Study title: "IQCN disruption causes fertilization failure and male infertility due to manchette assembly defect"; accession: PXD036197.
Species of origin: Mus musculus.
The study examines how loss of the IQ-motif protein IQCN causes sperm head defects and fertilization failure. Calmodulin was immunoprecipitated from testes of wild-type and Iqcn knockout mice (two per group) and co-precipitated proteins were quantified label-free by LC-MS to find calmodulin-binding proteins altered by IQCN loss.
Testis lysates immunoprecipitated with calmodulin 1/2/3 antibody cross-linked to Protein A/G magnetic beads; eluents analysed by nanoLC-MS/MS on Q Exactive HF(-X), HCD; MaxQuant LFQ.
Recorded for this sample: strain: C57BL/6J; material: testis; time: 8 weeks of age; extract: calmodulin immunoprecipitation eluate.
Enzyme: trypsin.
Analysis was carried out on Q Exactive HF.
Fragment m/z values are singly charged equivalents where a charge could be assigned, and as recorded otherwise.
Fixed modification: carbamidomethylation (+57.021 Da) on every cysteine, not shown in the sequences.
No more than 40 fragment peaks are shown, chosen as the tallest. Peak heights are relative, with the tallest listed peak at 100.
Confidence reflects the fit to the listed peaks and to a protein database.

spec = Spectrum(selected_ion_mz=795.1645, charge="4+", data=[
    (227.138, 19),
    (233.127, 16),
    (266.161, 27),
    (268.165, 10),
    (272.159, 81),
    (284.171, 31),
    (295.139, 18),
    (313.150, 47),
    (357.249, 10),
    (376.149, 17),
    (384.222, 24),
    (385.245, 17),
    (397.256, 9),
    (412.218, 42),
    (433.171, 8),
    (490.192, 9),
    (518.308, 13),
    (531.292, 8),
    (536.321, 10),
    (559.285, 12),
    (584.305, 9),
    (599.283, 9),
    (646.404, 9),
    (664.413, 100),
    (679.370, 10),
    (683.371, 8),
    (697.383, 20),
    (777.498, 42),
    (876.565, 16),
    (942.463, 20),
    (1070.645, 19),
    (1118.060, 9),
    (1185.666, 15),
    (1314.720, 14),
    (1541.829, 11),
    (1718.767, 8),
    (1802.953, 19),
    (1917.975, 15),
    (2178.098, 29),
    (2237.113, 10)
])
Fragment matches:
| m/z | ion |
|---|---|
| 284.171 | y2 +HK |
| 397.256 | y3 +I |
| 664.413 | y6 +PGL |
| 777.498 | y7 +L |
| 876.565 | y8 +V |
| 1070.645 | y10 +GH |
| 1185.666 | y11 +D |
| 1314.720 | y12 +E |
| 1541.829 | y14 +NI |
| 1802.953 | y16 +NF |
| 1917.975 | y17 +D |
| 2178.098 | y19 +PY |
| 1118.060 | y20²⁺ +G |
| 272.159 | b3 +TAV |
| 385.245 | b4 +I |
| 697.383 | b7 +PTN |
| 266.161 | y2-H2O |
| 679.370 | b7-H2O |
| 357.249 | a4 |
| 268.165 | LPG internal |
| 295.139 | PTN-H2O internal |
| 313.150 | PTN internal |
| 376.149 | PYD internal |
| 412.218 | PTNV internal |
| 433.171 | GPYD internal |
| 490.192 | PYDN internal |
| 518.308 | PGLIH internal |
| 559.285 | PTNVF internal |
Ranked matches: {"TAVIPTNVFGPYDNFNIEDGHVLPGLIHK": "99%"}
Monoisotopic mass: 3176.6295 Da
Precursor error: -0.2 ppm
Share of listed intensity explained: 82%
Bonds covered: 16 of 28
Protein match: GDP-L-fucose synthase (Gfus, P23591)
Position in protein: 166-194
Observed mass: 3176.629 Da
Termini: one end was not made by the enzyme